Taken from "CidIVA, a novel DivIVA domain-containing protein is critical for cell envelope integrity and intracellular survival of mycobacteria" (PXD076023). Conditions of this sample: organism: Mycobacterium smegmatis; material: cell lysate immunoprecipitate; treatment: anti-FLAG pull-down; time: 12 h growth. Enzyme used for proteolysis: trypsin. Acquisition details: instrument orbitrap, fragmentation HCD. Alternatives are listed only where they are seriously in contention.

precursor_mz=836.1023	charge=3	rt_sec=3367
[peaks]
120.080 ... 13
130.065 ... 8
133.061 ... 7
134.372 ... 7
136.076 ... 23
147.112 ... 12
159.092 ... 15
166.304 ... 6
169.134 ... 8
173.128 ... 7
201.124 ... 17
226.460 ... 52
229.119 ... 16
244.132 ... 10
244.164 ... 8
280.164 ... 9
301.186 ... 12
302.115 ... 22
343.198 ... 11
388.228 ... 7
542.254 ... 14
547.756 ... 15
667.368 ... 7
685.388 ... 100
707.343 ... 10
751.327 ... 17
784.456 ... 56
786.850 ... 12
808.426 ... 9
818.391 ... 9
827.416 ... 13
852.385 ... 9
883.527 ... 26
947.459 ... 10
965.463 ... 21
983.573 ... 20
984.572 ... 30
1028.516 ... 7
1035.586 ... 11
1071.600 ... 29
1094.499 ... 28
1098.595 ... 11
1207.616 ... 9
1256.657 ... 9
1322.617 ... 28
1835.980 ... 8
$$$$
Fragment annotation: y1 (147.11) | y2 (244.16) | y3 (301.19) | y7 (685.39) | y7^2+ (343.20) | y8 (784.46) | y9 (883.53) | y10 (984.57) | y11 (1071.60) | b7 (852.39) | b8 (965.46) | b9 (1094.50) | b11 (1322.62) | y7-H2O (667.37) | b5-H2O (542.25) | b8-H2O (947.46) | internal-LS-CO (173.13) | internal-LS (201.12) | internal-LD (229.12) | Imm-F (120.08) | Imm-Y (136.08)
Proposed peptides:
1. EPVFSEYLELDLSTVVPSISGPK | 98%
Monoisotopic mass: 2505.2890 Da; Mass error: -1.6 ppm; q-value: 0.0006; Measured neutral mass: 2505.285 Da